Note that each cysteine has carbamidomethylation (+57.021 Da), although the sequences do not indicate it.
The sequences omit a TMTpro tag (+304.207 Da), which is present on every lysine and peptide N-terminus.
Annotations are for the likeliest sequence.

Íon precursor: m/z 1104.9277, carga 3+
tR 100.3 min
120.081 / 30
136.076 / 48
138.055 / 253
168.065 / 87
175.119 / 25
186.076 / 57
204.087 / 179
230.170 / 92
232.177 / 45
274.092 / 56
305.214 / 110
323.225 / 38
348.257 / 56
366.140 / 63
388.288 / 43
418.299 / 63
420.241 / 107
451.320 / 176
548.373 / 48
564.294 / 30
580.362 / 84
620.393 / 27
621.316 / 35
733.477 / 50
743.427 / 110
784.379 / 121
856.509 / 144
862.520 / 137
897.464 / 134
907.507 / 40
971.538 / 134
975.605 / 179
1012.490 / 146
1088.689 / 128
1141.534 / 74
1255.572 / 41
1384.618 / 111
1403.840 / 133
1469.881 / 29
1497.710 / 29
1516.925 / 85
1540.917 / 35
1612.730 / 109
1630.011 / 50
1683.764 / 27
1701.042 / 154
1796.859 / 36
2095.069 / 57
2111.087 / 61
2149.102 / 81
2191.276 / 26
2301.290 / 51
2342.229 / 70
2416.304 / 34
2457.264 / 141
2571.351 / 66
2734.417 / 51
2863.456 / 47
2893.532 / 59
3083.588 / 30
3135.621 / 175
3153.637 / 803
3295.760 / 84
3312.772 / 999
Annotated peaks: 451.320 = y1, 580.362 = y2, 743.427 = y3, 856.509 = y4, 971.538 = y5, 1403.840 = y6, 1516.925 = y7, 1630.011 = y8, 1701.042 = y9, 2301.290 = y14, 2416.304 = y15, 2893.532 = y20, 420.241 = b1, 564.294 = b3, 621.316 = b4, 784.379 = b5, 897.464 = b6, 1012.490 = b7, 1141.534 = b8, 1255.572 = b9, 1384.618 = b10, 1497.710 = b11, 1612.730 = b12, 1683.764 = b13, 1796.859 = b14, 2342.229 = b16, 2457.264 = b17, 3312.772 = prec, 136.076 = imm. Y, 305.214 = whole tag
Best match: DGSGYIDENELDALLKDLYEK
Conf.: 0.99
Molecular formula: C129[13C]21H237N27[15N]6O49; Mass error: +0.5 ppm; Share of listed intensity explained: 52%; Backbone bonds with an ion: 19 of 20; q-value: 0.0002; Protein match: Calretinin (Calb2, P47728); Protein positions: 210-230; Observed mass: 3311.761 Da

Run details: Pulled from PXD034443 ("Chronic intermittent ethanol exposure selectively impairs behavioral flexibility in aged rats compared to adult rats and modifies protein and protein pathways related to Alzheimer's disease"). The sample was sourced from Rattus norvegicus. Sample details: material: hippocampus; time: aged (70 weeks old at start); tmt mix: ethanol gavage and water gavage rats; fraction: 20. The digesting enzyme was trypsin. Acquired on Q Exactive HF.